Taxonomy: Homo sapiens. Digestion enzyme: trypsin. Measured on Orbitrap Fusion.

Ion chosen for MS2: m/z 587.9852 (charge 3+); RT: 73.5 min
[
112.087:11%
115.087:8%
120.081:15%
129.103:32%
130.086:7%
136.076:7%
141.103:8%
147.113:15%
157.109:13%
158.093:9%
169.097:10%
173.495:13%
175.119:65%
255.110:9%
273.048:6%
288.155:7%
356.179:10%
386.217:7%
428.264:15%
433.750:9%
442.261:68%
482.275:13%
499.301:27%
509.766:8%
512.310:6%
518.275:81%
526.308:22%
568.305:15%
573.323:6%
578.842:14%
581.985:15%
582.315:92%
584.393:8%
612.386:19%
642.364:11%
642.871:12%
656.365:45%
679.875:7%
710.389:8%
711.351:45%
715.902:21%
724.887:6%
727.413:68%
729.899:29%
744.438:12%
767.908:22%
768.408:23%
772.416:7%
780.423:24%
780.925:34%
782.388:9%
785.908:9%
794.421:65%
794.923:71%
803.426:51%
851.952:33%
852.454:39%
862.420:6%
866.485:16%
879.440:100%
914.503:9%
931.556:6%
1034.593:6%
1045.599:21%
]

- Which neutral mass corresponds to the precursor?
  It is 1760.934 Da, since (m/z − 1.00728) × 3 gives that value.

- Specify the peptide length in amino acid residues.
  Number of residues: 15.

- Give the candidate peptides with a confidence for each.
  1. RASALIDRPAPYFER (high)

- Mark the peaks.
  112.087 = R-NH3 immonium; 120.081 = F immonium; 136.076 = Y immonium; 141.103 = int(PA-CO); 157.109 = y1-H2O; 158.093 = b3 2+; 169.097 = int(PA); 175.119 = y1; 356.179 = y5 2+; 386.217 = b4; 433.750 = b8-NH3 2+; 442.261 = b8 2+; 482.275 = b5-NH3; 499.301 = b5; 509.766 = y8-NH3 2+; 518.275 = y8 2+; 526.308 = b10 2+; 581.985 = p-H2O 3+; 582.315 = p-NH3 3+; 584.393 = a6; 612.386 = b6; 656.365 = b12 2+; 679.875 = y11-H2O 2+; 710.389 = b7-NH3; 711.351 = y5; 727.413 = b7; 729.899 = b13 2+; 767.908 = y13 2+; 768.408 = y13 2+ isotope; 782.388 = y6; 785.908 = b14-NH3 2+; 794.421 = b14 2+; 794.923 = b14 2+ isotope; 803.426 = y14 2+; 862.420 = y7-NH3; 866.485 = b8-NH3; 879.440 = y7

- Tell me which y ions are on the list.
  y1, y5, y6, y7, y8, y13 and y14.

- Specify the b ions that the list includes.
  b3, b4, b5, b6, b7, b8, b10, b12, b13 and b14.

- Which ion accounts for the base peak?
  The peak at m/z 879.440 comes from y7, that is, the last 7 residues (PAPYFER), charge 1+.

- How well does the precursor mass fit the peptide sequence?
  theoretical_mz=587.9847; error=+0.9 ppm.